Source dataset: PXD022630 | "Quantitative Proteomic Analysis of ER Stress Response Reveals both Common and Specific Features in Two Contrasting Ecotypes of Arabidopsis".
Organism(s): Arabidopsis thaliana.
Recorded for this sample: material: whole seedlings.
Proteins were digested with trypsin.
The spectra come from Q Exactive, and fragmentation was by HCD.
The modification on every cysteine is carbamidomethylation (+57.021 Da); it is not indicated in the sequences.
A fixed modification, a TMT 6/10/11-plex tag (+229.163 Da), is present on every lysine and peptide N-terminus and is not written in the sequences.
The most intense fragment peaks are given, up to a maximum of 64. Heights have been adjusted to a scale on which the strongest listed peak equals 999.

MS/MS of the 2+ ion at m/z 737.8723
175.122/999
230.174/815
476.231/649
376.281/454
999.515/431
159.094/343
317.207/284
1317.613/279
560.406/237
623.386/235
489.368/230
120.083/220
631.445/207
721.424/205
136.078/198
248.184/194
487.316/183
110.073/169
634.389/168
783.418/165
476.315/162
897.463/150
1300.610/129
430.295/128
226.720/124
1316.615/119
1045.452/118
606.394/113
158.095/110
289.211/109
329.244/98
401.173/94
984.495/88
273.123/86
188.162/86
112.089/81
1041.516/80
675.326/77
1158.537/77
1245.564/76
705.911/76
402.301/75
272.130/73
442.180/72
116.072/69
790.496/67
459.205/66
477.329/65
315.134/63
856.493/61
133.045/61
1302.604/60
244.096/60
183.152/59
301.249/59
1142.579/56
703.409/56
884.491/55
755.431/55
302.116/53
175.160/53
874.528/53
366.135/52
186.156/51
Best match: SLGFSYDWDR
Assignment confidence: firm
Mods: only the fixed ones
Precursor error: +14.2 ppm
Intensity explained: 57%
Cleavages seen: 8 of 9
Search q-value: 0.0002
Neutral mass: 1473.730 Da
Order not shown by the fragments: W8-D9
Peak identities:
imm. R-NH3 112.09
imm. F 120.08
imm. Y 136.08
y(1)-NH3 158.10
imm. W 159.09
y(1) 175.12
tag ion 230.17
y(2)-NH3 273.12
a(1) 289.21
internal DW 302.12
b(1) 317.21
internal SYD 366.14
a(2) 402.30
b(2) 430.30
y(3)-NH3 459.21
y(3) 476.23
b(3) 487.32
a(4) 606.39
b(4) 634.39
b(5)-H2O 703.41
b(5) 721.42
a(6) 856.49
b(6) 884.49
b(7) 999.52
y(8) 1045.45
y(9) 1158.54
b(9) 1300.61